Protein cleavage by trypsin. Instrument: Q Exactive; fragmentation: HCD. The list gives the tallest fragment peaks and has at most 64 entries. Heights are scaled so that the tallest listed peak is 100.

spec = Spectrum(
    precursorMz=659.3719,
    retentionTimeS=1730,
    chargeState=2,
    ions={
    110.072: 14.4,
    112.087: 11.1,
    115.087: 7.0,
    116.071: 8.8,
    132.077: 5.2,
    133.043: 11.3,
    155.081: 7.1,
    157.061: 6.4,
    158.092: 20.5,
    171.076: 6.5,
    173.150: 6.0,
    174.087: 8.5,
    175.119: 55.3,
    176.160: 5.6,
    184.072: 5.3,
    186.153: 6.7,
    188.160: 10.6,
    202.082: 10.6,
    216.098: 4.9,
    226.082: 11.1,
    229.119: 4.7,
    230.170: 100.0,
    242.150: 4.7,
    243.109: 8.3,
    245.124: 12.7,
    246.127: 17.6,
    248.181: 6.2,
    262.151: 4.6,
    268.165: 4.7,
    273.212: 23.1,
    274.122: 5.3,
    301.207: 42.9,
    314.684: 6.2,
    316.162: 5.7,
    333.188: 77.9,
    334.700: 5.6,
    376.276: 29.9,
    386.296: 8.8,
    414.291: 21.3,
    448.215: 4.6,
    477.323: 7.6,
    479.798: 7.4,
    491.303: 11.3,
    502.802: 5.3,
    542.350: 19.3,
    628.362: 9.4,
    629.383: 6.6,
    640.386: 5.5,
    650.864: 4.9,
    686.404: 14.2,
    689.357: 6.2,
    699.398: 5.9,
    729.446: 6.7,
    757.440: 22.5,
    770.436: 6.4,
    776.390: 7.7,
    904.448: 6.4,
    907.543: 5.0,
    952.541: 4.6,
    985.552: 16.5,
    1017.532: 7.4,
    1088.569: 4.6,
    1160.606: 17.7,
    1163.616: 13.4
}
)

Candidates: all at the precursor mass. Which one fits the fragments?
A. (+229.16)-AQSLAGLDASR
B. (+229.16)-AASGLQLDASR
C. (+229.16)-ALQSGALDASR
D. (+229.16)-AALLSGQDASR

It's C: (+229.16)-ALQSGALDASR. Per candidate, the matched b and y ions number 10 for A, 10 for B, 15 for C and 7 for D.

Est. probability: 99%
Marked peaks: immonium R-NH3 (112.087), y(1)-NH3 (158.092), y(1) (175.119), internal QS (216.098), internal LD (229.119), tag ion (230.170), internal LQ (242.150), y(2)-NH3 (245.124), y(2) (262.151), a(1) (273.212), b(1) (301.207), y(3)-NH3 (316.162), y(3) (333.188), a(2) (386.296), b(2) (414.291), y(4) (448.215), b(3) (542.350), b(4) (629.383), b(5) (686.404), y(7) (689.357), a(6) (729.446), b(6) (757.440), y(8) (776.390), y(9) (904.448), b(8) (985.552), y(10) (1017.532)